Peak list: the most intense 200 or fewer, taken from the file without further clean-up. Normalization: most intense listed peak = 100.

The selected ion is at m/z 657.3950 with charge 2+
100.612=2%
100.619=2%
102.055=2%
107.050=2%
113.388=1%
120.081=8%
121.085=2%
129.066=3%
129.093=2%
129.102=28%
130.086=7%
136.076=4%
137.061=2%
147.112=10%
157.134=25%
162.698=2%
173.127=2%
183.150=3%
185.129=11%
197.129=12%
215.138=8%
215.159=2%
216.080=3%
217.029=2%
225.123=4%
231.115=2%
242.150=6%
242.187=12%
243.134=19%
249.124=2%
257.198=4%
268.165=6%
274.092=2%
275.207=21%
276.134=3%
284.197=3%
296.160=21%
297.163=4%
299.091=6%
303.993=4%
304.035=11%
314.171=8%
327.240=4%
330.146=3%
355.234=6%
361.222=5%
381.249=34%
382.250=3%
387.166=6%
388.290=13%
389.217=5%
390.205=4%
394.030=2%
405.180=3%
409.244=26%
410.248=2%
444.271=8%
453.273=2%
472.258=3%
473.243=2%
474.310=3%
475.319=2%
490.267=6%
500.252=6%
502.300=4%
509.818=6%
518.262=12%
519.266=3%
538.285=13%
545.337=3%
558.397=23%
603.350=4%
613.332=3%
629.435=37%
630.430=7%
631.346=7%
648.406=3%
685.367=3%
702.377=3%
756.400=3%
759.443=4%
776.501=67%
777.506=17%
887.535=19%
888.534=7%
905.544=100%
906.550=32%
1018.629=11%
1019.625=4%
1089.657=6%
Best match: [Gln->pyro-Glu]-QIAIEFAGLLKK [near certain, 99%]
Modifications: cyclisation to pyroglutamate on the N-terminus | Elemental formula: C63H104N14O16 | Monoisotopic mass: 1312.7755 Da | Backbone bonds with an ion: 9 of 11 | From protein: Large ribosomal subunit protein uL18 (rplR, A0AAI8MM60) | Location: 74-85 | Taxon: Helicobacter cinaedi
Ion assignments: 102.055 E immonium, 120.081 F immonium, 121.085 F immonium iso1, 129.066 int AG, 129.102 y1-18, 130.086 y1-17, 147.112 y1, 157.134 int IA-28, 185.129 int IA, 197.129 a2, 215.138 int IE-28, 225.123 b2, 242.150 int AGL, 242.187 int LK, 243.134 int IE, 257.198 y2-18, 268.165 a3, 275.207 y2, 276.134 int FAG, 284.197 int GLL, 296.160 b3, 297.163 b3 iso1, 314.171 int AIE, 355.234 int AGLL, 381.249 a4, 382.250 a4 iso1, 388.290 y3, 389.217 int FAGL, 390.205 int IEF, 409.244 b4, 410.248 b4 iso1, 444.271 y8-18^2+, 453.273 y8^2+, 509.818 y9^2+, 538.285 b5, 545.337 y10^2+, 558.397 y5, 629.435 y6, 756.400 b7, 776.501 y7, 777.506 y7 iso1, 887.535 y8-18, 888.534 y8-18 iso1, 905.544 y8, 906.550 y8 iso1, 1018.629 y9, 1019.625 y9 iso1, 1089.657 y10

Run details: Species of origin: Helicobacter cinaedi CCUG 18818 = ATCC BAA-847. Conditions of this sample: strain: ATCC BAA-847. The proteins had been digested by trypsin. Recorded on Q Exactive HF.